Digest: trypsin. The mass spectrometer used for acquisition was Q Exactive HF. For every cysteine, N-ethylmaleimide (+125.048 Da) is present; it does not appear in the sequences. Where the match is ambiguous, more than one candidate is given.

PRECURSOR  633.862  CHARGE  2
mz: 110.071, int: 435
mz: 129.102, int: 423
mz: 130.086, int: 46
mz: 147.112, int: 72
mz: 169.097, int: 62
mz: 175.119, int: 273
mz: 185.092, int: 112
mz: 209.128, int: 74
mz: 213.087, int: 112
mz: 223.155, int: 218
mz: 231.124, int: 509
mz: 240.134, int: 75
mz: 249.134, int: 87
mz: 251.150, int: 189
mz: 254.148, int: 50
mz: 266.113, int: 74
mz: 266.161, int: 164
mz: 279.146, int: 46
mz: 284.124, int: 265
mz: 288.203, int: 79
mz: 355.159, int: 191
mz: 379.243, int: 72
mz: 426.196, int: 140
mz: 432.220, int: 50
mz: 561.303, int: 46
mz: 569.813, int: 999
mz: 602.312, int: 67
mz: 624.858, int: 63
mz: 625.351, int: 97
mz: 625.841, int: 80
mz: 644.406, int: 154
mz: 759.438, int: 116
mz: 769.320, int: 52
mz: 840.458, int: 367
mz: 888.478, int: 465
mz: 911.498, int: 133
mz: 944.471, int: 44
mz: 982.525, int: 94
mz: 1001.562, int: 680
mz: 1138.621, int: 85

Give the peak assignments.
175.12: y1 +R
644.41: y5
759.44: y6 +D
888.48: y7 +E
1001.56: y8 +I
1138.62: y9 +H
569.81: y9^2
266.16: b2 +KH
379.24: b3 +I
561.30: y9-17^2
249.13: b2-17
432.22: b7-17^2
624.86: precursor-18^2
625.35: precursor-17^2
223.16: internal-HI-28
251.15: internal-HI
110.07: imm. H

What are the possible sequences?
KHIEDEKLVR - 99%